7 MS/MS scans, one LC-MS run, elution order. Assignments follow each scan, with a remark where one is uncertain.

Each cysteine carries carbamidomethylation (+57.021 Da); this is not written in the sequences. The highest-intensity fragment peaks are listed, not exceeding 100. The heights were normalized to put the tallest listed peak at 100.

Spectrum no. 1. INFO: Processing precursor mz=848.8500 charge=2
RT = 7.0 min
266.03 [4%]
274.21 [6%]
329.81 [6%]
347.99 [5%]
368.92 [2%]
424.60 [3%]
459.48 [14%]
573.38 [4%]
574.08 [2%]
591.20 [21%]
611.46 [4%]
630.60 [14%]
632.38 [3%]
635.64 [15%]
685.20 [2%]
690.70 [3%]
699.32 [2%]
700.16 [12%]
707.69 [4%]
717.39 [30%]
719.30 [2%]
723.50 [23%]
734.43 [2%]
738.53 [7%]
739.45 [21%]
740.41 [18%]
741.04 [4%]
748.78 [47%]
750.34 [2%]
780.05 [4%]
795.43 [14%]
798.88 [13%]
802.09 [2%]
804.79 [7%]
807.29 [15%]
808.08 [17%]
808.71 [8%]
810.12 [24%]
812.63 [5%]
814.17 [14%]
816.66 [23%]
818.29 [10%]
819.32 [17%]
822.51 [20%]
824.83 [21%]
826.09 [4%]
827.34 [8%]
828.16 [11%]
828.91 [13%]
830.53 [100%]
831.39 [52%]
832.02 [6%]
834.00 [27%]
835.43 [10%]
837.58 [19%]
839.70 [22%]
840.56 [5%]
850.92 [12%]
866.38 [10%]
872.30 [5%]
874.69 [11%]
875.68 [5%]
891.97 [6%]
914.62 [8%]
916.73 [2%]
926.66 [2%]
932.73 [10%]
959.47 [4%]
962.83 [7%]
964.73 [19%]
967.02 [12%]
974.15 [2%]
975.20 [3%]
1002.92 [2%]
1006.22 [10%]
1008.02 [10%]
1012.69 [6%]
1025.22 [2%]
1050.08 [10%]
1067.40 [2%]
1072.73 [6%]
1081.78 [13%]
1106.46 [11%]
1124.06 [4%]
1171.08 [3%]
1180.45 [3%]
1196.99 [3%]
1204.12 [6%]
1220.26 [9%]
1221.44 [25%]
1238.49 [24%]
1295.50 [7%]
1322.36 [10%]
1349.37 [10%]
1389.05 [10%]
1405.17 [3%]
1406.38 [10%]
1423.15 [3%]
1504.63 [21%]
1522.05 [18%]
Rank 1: AEM[Oxidation]QDM[Oxidation]QNSGNGQVR
Reliability: 99%
Peaks accounted for: 274.21 is y2, 347.99 is b3, 573.38 is y5, 574.08 is b5-17, 591.20 is b5, 611.46 is y11^2, 699.32 is y7-18, 717.39 is y7, 748.78 is y13^2, 831.39 is y8, 839.70 is precursor-18^2, 866.38 is b7, 959.47 is y9, 1067.40 is b9, 1106.46 is y10, 1221.44 is y11 or b11-17, 1238.49 is b11, 1295.50 is b12, 1504.63 is b14-18

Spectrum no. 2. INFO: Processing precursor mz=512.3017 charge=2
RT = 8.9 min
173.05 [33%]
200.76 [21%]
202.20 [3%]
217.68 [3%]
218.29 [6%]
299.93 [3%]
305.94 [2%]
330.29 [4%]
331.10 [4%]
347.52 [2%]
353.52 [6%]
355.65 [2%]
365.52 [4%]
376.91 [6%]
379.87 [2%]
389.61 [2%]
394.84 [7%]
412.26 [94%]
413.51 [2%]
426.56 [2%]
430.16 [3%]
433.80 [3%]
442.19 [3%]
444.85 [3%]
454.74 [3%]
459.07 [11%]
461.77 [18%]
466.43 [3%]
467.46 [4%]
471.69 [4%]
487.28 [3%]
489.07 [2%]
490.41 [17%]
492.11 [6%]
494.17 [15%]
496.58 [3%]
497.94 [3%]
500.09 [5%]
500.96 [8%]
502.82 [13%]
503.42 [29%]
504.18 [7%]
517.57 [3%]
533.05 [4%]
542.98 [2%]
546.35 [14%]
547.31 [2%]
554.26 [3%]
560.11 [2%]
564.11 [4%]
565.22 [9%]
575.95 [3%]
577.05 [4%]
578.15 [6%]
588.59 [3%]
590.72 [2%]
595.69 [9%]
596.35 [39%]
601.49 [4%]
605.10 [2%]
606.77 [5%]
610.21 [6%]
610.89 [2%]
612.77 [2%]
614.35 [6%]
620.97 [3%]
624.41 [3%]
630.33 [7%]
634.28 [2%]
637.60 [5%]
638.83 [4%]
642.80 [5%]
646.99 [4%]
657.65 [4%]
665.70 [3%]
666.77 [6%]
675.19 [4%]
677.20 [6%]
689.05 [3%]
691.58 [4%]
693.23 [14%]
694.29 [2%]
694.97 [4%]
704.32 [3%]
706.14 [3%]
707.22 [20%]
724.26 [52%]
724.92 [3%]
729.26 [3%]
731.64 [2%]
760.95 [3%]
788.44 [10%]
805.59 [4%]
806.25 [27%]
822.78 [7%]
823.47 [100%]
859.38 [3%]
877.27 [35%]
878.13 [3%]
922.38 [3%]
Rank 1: TVVQHQIAK
Reliability: 99%
Peaks accounted for: 173.05 is a2, 200.76 is b2, 412.26 is y7^2, 459.07 is y4, 461.77 is y8^2, 503.42 is precursor-18^2, 565.22 is b5, 596.35 is y5, 675.19 is b6-18, 693.23 is b6, 694.29 is b6+i, 707.22 is y6-17, 724.26 is y6, 788.44 is b7-18, 806.25 is b7, 823.47 is y7, 859.38 is b8-18, 877.27 is b8, 878.13 is b8+i, 922.38 is y8

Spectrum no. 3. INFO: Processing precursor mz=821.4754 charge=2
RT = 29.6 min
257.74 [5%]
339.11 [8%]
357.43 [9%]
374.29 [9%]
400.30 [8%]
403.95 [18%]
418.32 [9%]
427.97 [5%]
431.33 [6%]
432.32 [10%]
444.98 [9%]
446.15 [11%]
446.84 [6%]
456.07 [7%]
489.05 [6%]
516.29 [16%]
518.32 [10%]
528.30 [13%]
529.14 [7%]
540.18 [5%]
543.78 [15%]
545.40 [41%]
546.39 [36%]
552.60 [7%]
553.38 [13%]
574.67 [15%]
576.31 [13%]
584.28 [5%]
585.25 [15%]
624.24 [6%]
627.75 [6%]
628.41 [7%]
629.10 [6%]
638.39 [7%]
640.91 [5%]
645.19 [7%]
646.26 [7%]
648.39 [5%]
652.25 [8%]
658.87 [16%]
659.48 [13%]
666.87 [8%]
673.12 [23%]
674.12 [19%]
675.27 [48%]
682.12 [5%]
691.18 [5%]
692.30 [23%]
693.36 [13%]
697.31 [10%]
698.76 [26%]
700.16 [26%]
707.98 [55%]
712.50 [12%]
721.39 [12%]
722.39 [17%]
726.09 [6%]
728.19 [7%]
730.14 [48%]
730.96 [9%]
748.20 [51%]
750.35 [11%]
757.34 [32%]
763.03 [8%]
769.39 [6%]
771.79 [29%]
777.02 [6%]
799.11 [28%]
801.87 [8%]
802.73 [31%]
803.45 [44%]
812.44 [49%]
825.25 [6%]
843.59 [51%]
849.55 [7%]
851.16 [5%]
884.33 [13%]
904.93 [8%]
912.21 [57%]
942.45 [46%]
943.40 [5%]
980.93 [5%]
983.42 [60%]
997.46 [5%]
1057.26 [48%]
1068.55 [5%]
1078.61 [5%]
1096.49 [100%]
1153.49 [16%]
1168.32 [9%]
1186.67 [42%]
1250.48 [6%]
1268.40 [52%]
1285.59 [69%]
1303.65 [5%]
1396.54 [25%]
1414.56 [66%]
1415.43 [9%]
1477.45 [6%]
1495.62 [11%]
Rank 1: VKEVEDVLAIGDKVK
Reliability: 99%
Peaks accounted for: 339.11 is b3-18, 374.29 is y3, 427.97 is a4, 456.07 is b4, 489.05 is y4, 585.25 is b5, 659.48 is y6, 682.12 is b6-18, 698.76 is b13^2 or y13-18^2, 700.16 is b6, 707.98 is y13^2, 730.14 is y7, 730.96 is y7+i, 748.20 is b14^2, 771.79 is y14^2, 799.11 is b7, 812.44 is precursor-18^2, 825.25 is y8-18, 843.59 is y8, 884.33 is a8, 912.21 is b8, 942.45 is y9, 943.40 is y9+i, 983.42 is b9, 1057.26 is y10, 1068.55 is a10, 1078.61 is b10-18, 1096.49 is b10, 1153.49 is b11, 1186.67 is y11, 1250.48 is b12-18, 1268.40 is b12, 1285.59 is y12, 1396.54 is b13, 1414.56 is y13, 1415.43 is y13+i, 1495.62 is b14

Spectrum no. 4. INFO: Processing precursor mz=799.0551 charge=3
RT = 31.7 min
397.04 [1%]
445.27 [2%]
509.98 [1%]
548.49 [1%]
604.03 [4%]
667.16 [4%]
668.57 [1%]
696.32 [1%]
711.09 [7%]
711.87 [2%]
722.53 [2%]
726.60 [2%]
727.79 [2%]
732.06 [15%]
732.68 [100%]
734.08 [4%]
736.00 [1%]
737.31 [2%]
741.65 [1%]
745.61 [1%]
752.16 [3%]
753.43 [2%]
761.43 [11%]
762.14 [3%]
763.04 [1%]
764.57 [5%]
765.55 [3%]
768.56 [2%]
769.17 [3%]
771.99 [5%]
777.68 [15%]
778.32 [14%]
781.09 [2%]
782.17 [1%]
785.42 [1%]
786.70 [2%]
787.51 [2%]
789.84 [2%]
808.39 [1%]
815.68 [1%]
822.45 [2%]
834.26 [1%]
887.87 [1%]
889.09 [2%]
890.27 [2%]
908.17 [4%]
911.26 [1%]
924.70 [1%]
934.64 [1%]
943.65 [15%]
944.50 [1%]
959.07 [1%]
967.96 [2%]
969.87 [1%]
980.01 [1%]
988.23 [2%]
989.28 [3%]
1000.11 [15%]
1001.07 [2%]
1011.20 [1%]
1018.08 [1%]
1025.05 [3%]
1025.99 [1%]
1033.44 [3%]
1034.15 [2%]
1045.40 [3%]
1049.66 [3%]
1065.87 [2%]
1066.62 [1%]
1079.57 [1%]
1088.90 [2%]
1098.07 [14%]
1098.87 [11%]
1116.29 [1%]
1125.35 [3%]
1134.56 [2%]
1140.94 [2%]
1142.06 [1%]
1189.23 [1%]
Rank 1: LSPVLAM[Oxidation]MKSDSTEHGFQLCK
Reliability: 75%
Runners-up: LSPVLAMM[Oxidation]KSDSTEHGFQLCK 20%
The fragments leave the site open.
Peaks accounted for (first sequence): 445.27 is y7^2, 604.03 is y10^2, 732.68 is y19^3, 761.43 is y20^3, 769.17 is y13^2, 908.17 is y15^2, 943.65 is y16^2, 1000.11 is y17^2, 1049.66 is y18^2, 1098.07 is y19^2

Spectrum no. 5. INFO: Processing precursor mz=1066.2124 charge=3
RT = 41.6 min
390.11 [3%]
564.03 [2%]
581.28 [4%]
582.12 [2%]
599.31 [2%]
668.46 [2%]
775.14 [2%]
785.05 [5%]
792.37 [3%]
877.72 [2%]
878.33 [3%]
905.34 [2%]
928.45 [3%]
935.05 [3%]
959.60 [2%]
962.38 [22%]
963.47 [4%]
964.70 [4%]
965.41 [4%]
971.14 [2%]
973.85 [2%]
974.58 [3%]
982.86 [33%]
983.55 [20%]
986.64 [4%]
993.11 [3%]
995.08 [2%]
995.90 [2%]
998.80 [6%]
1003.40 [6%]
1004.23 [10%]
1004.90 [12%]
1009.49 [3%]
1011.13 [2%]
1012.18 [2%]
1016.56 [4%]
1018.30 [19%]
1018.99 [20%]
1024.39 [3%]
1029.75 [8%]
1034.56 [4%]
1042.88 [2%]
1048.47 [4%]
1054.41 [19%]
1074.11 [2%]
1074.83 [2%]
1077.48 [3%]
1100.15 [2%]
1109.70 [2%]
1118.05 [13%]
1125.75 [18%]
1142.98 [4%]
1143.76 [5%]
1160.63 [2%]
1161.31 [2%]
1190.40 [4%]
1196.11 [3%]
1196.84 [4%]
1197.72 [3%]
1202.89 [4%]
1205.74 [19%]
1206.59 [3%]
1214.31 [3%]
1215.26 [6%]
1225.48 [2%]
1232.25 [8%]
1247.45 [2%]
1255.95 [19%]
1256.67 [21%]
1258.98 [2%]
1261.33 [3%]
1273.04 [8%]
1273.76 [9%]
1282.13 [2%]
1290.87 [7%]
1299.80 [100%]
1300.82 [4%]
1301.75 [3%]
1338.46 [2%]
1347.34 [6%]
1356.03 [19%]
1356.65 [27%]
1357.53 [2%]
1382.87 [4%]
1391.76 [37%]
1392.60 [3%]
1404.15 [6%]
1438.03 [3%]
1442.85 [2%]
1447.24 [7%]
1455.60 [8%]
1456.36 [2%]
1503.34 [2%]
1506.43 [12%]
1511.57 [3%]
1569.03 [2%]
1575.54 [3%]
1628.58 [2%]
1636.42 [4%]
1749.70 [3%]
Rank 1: GQTQALSTCTLAPLGEHQIIDGLGMVDSKR
Reliability: 99%
Peaks accounted for: 390.11 is y3, 599.31 is b6, 792.37 is y7, 905.34 is y8, 962.38 is y9, 963.47 is y9+i, 982.86 is y18^2, 1004.23 is b19^2, 1004.90 is y28^3, 1018.99 is y19^2, 1048.47 is b10, 1077.48 is y10, 1118.05 is b21^2, 1125.75 is y21^2, 1205.74 is y22^2, 1255.95 is y23^2, 1299.80 is y24^2, 1356.65 is y25^2, 1391.76 is y26^2, 1404.15 is b27^2, 1506.43 is y28^2

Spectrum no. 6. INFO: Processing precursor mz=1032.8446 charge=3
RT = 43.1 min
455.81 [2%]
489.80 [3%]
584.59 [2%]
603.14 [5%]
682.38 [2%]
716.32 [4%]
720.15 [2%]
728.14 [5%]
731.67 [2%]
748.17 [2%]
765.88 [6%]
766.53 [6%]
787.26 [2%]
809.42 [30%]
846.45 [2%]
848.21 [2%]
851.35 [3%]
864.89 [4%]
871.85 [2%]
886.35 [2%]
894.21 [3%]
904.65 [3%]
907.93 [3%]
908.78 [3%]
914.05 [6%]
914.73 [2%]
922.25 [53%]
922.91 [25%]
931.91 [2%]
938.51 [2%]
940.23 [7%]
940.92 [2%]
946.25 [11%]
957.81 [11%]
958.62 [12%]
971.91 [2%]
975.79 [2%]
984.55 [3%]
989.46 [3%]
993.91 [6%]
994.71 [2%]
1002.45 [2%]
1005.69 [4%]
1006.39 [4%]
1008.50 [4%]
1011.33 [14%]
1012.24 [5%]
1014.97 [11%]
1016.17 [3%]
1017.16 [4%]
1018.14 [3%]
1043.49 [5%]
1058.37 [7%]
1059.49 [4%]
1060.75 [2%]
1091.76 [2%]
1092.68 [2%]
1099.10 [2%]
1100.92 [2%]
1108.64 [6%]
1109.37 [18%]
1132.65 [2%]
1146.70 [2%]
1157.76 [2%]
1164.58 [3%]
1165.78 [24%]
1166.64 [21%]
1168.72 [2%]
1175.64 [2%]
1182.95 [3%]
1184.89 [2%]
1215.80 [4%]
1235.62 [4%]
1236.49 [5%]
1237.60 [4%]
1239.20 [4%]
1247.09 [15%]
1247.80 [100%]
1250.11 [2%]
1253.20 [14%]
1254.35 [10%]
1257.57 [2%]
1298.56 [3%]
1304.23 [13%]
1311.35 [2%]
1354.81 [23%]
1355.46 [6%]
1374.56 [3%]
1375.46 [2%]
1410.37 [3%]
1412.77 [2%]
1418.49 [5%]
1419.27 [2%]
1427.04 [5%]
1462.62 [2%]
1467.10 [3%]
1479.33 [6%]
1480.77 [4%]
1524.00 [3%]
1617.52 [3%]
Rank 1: FLQTLYNMGNAPEPNMTLM[Oxidation]WNEKLPK
Reliability: 75%
Runners-up: FLQTLYNMGNAPEPNM[Oxidation]TLMWNEKLPK 25%
The fragments leave the site open.
Peaks accounted for (first sequence): 603.14 is b5, 728.14 is y6, 748.17 is b6-18, 809.42 is y13^2, 922.25 is y15^2, 946.25 is y24^3, 957.81 is y16^2, 1011.33 is b8, 1012.24 is b8+i, 1014.97 is y17^2, 1109.37 is y19^2, 1165.78 is y20^2, 1247.80 is y21^2, 1253.20 is b11, 1254.35 is b11+i, 1304.23 is y22^2, 1354.81 is y23^2, 1427.04 is b24^2, 1479.33 is b13, 1617.52 is y13

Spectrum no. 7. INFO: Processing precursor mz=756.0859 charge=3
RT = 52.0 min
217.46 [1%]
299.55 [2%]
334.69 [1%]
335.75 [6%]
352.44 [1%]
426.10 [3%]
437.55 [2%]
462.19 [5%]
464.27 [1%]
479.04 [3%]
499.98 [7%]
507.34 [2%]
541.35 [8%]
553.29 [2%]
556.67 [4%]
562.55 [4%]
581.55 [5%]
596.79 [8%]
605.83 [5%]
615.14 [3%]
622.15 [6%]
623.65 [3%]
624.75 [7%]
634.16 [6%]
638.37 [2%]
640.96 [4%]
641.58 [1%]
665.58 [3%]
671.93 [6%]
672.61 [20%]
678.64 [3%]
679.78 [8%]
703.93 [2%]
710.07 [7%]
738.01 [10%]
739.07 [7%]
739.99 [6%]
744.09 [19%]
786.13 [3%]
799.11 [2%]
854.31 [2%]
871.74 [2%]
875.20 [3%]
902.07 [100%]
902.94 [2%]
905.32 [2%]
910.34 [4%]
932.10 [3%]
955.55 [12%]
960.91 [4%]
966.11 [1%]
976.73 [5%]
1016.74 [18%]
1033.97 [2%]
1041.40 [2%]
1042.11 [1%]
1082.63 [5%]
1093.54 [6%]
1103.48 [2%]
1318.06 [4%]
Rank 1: FSTQPDIYLEVLAVKLSQSK
Reliability: 90%
Peaks accounted for: 464.27 is b4, 703.93 is b12^2, 902.07 is y16^2, 955.55 is y9-18, 1016.74 is y18^2

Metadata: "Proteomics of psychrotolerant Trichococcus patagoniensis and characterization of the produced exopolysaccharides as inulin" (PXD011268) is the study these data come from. The material is from Trichococcus patagoniensis. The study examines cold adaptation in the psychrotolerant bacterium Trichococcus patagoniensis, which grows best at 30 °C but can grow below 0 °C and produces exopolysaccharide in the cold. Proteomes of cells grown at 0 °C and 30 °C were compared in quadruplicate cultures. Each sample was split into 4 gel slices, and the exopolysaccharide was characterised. Recorded for this sample: strain: DSM 18806T; material: cells; treatment: growth at 30 °C; extract: French press lysate, in-gel tryptic digest; fraction: gel slice a. Peptides were generated by digestion with trypsin. The peptide ions were fragmented by CID; the mass spectrometer was LTQ Orbitrap. Fragment m/z values are accurate only to about 0.5.